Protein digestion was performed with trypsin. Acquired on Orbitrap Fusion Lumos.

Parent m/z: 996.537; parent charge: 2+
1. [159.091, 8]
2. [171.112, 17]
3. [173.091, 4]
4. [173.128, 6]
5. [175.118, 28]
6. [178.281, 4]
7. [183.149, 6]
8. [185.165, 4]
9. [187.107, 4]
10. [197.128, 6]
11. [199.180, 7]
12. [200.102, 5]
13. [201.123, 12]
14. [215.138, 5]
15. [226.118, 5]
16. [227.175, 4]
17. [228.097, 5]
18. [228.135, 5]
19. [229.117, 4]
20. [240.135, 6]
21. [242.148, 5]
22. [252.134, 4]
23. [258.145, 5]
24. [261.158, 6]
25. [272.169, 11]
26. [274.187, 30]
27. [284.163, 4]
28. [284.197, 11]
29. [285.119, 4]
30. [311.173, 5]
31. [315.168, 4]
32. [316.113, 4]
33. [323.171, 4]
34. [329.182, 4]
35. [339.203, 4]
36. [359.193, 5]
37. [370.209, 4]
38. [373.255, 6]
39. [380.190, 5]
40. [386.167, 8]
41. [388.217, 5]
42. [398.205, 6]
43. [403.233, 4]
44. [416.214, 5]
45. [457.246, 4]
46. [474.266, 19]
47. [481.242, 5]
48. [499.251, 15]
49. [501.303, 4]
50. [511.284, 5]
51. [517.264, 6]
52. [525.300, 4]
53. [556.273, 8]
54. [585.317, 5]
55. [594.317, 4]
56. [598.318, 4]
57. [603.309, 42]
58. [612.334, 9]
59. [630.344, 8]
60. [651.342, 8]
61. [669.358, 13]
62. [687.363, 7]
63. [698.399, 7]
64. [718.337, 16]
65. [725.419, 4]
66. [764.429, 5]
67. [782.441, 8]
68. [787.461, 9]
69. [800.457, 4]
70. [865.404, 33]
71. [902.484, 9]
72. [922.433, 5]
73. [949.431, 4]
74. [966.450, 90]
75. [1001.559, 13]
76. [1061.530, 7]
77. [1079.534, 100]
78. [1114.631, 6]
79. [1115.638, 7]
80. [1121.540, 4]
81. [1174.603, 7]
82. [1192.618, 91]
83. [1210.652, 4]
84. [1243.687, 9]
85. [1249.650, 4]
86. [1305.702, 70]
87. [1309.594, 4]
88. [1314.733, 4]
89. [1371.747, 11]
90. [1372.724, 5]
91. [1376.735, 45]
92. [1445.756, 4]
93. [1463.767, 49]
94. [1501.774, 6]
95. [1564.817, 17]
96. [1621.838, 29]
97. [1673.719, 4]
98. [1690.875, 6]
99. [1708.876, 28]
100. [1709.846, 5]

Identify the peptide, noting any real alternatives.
{"GILSGTSALLLTFDEAEVR": "very high"}

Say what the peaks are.
b2 171.11
int LS-CO 173.13
y1 175.12
int LT-H2O 197.13
int IL-CO 199.18
int LS 201.12
int LT 215.14
int IL 227.18
int EV 229.12
int LSG-H2O 240.14
int LSG 258.15
y2 274.19
b3 284.20
int DEA 316.11
int LSGT 359.19
y3 403.23
y4 474.27
b6-H2O 511.28
b7-H2O 598.32
y5 603.31
b8-H2O 669.36
b8 687.36
y6 718.34
b9-H2O 782.44
b9 800.46
y7 865.40
y17-H2O++ 902.48
y8-NH3 949.43
y8 966.45
y9-H2O 1061.53
y9 1079.53
y10-H2O 1174.60
y10 1192.62
y11 1305.70
b14-H2O 1371.75
y12 1376.74
y13-H2O 1445.76
y13 1463.77
y14 1564.82
y15 1621.84
y16-H2O 1690.88
y16 1708.88

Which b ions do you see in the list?
b2, b3, b8 and b9.

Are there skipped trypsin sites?
Count: 0.

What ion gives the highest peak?
m/z 1079.534, ion y9, the last 9 residues (LTFDEAEVR), charge 1+.

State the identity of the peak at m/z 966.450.
mz=966.450; ion=y8; description=the last 8 residues (TFDEAEVR), charge 1+